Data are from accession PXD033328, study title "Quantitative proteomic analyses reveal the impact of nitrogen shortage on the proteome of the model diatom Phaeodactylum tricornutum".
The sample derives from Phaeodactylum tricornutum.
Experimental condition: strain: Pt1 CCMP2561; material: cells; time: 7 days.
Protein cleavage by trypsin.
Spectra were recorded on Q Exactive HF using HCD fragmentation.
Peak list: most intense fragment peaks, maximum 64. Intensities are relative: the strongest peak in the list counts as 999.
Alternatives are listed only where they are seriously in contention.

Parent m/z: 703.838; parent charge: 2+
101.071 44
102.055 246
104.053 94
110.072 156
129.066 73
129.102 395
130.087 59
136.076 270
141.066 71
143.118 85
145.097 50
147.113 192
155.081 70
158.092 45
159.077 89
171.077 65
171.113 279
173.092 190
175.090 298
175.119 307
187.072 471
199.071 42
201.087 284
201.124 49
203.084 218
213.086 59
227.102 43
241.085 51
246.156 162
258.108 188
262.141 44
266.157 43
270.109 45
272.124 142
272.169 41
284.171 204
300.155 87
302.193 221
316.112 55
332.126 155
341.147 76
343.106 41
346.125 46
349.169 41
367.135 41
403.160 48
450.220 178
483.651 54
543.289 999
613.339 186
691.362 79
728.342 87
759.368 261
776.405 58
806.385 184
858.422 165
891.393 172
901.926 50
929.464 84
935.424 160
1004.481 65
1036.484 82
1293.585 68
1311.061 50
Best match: IGEATEDIQTSDK
Certainty: 99%
Molecular formula: C57H95N15O26
Theoretical neutral mass: 1405.6573 Da
Explained intensity: 25%
Bonds covered: 11 of 12
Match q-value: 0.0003
Precursor neutral mass: 1405.661 Da
Annotation: 101.07 -> immonium Q; 102.06 -> immonium E; 129.10 -> y1-H2O; 130.09 -> y1-NH3; 143.12 -> a2; 147.11 -> y1; 171.11 -> b2; 262.14 -> y2; 300.16 -> b3; 349.17 -> y3; 450.22 -> y4; 691.36 -> y6; 806.39 -> y7; 935.42 -> y8; 1036.48 -> y9; 1293.59 -> y12
Likely also present: GEEC(cam)AVTDPAEAR [z=2] - 175.12 -> y1; 187.07 -> b2; 246.16 -> y2; 316.11 -> b3; 543.29 -> y5; 759.37 -> y7; 929.46 -> y9